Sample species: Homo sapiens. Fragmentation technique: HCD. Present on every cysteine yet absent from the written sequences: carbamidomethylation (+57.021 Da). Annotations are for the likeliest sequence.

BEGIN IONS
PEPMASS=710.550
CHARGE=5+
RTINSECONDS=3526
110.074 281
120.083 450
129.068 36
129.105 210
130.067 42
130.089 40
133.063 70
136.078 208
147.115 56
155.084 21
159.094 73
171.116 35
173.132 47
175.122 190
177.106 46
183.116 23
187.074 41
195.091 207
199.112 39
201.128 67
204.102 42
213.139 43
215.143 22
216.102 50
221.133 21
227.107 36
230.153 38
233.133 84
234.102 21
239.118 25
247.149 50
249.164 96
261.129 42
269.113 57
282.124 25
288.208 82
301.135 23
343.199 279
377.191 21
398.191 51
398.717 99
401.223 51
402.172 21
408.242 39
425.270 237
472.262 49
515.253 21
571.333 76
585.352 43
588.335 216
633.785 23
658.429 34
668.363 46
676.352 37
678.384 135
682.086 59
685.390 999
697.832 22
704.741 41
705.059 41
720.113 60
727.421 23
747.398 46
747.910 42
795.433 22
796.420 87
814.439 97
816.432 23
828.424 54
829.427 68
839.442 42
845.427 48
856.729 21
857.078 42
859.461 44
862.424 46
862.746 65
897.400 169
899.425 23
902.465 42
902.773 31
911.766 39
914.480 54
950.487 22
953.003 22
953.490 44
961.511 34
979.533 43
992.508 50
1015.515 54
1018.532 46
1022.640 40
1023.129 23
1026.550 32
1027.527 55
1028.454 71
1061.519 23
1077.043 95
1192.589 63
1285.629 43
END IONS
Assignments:
- 110.074: H immonium
- 120.083: F immonium
- 136.078: Y immonium
- 171.116: LG internal
- 175.122: y1
- 199.112: EP-CO internal
- 213.139: y3++
- 227.107: EP internal
- 233.133: PY-CO internal
- 261.129: PY internal
- 288.208: y2
- 301.135: YH internal
- 343.199: y5++
- 398.191: PYH internal
- 398.717: y6-H2O++
- 408.242: y3-NH3
- 425.270: y3
- 588.335: y4
- 668.363: y5-NH3
- 685.390: y5
- 796.420: y6-H2O
- 814.439: y6
- 961.511: y7
- 1018.532: y8
- 1285.629: b22-H2O++
Shortlist:
- (+43.01)-DIQKYAREAYNLGVRYIGGCCGFEPYHIR, probability 0.60
- something unlisted, probability 0.40